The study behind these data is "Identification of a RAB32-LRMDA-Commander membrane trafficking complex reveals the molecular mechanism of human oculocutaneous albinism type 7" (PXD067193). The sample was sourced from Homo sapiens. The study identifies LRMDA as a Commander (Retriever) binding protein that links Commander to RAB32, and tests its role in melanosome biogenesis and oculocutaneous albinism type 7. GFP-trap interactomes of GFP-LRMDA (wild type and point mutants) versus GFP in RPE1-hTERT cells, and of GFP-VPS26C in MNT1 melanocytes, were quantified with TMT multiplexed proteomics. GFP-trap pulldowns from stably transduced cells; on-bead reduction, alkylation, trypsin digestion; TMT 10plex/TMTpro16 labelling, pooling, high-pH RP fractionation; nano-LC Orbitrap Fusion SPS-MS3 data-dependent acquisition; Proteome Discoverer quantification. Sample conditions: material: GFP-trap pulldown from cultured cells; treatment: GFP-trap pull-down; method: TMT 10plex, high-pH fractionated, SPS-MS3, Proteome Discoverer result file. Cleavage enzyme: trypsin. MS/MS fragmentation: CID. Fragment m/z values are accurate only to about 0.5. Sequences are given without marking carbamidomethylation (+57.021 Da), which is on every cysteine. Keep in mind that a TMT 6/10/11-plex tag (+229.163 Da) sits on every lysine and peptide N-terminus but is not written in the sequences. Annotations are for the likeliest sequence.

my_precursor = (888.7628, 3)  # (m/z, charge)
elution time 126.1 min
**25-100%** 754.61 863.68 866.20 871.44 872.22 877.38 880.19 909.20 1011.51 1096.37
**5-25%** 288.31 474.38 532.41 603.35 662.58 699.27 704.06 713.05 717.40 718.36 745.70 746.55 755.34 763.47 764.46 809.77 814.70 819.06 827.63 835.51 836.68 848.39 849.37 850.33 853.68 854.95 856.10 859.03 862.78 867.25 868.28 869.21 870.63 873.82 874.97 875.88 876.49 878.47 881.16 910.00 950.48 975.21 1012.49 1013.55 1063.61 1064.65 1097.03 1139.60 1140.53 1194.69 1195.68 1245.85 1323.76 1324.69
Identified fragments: 288.31 is y2, 474.38 is y4, 603.35 is y5, 699.27 is y6-H2O, 704.06 is b10-H2O 2+, 713.05 is b10 2+, 717.40 is y6, 718.36 is y6 isotope, 754.61 is b11-H2O 2+, 763.47 is b11 2+, 827.63 is b12 2+, 835.51 is b5, 848.39 is y7, 849.37 is y7 isotope, 909.20 is b13 2+, 950.48 is b6, 1011.51 is y8, 1012.49 is y8 isotope, 1063.61 is b7, 1064.65 is b7 isotope, 1096.37 is b16 2+, 1139.60 is y9, 1140.53 is y9 isotope, 1194.69 is b8, 1195.68 is b8 isotope, 1245.85 is b19 2+, 1323.76 is b9
Proposed peptides:
1) SLEYIDLMETTQYMNEGELR - 90%
Modifications: only the fixed ones
Error: +0.2 ppm
Matched intensity: 41%
Protein: Protein deacetylase HDAC6 (HDAC6, Q9UBN7)
Organism: Homo sapiens
Specificity: one end was not made by the enzyme
Order not shown by the fragments: S1-I5, G17-E18